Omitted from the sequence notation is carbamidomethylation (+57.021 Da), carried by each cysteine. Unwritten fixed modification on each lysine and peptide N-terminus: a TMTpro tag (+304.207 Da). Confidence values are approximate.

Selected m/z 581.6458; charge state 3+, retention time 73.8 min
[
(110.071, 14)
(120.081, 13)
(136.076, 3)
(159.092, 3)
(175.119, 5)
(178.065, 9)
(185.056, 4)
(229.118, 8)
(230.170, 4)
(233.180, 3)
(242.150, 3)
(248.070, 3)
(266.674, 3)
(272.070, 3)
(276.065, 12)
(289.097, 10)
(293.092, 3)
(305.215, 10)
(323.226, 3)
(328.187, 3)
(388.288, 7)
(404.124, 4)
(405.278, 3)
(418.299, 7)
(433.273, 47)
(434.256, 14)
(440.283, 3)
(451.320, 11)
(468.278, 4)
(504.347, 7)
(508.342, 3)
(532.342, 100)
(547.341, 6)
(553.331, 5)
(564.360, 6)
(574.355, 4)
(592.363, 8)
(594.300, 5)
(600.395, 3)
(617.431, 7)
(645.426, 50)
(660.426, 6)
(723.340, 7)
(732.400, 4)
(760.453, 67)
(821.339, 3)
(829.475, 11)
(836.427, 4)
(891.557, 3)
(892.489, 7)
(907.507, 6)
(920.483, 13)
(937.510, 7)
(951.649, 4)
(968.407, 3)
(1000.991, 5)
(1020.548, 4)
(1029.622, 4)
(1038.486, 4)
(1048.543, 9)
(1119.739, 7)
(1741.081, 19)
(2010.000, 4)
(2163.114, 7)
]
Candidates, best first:
1) LSSLSDLEQQYR (confidence 0.90)
PTMs: only the fixed ones | Calculated monoisotopic mass: 1741.9171 Da | Error: -0.9 ppm | Intensity explained: 10% | Backbone bonds with an ion: 7 of 11 | Organism: Rattus norvegicus | Stretches of unproven order: S5-D6, Q9-Y11
Assigned peaks: 136.076 immonium Y, 175.119 y1, 305.215 tag ion, 418.299 b1, 574.355 b3-H2O, 592.363 b3, 594.300 y4, 723.340 y5, 836.427 y6, 907.507 b6, 1038.486 y8

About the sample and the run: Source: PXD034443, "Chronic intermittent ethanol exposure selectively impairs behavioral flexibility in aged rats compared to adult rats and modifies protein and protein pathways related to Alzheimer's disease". Sample species: Rattus norvegicus. Conditions of this sample: material: hippocampus; time: aged (70 weeks old at start); tmt mix: ethanol gavage and water gavage rats; fraction: 1. Enzyme used for proteolysis: trypsin. MS instrument: Q Exactive HF.